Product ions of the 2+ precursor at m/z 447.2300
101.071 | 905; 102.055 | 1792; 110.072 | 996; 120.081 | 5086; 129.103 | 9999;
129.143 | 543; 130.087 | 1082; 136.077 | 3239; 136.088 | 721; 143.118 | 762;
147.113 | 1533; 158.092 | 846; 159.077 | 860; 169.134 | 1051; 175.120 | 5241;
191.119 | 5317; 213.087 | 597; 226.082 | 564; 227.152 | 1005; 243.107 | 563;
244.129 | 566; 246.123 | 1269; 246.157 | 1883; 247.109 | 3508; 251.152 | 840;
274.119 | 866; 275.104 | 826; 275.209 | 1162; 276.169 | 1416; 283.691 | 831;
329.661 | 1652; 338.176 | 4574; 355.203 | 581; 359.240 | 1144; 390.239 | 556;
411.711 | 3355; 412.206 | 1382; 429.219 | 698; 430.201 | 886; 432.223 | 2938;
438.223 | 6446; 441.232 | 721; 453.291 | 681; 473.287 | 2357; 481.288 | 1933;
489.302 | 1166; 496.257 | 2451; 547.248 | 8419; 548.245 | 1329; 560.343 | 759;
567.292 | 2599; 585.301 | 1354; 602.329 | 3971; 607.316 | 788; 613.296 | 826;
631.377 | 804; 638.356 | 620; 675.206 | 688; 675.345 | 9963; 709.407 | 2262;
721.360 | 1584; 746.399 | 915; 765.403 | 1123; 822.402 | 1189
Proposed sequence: QYENIAR (99%)
Mods: none; Formula: C38H60N12O13; Precursor mass error: +5.8 ppm; Share of listed intensity explained: 25%; Order taken from the database: none
Interpreted peaks: 101.071: a1+, 102.055: imm. E, 136.077: imm. Y, 158.092: y1-NH3+, 175.120: y1+, 246.157: y2+, 274.119: b2-H2O+, 275.104: b2-NH3+, 359.240: y3+, 438.223: precursor-H2O++, 473.287: y4+, 585.301: y5-NH3+, 602.329: y5+, 765.403: y6+

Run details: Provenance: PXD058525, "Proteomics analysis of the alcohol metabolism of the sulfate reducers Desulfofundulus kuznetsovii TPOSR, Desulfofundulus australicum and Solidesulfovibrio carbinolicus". Digestion was done with trypsin. Instrument: Orbitrap Exploris 480, HCD.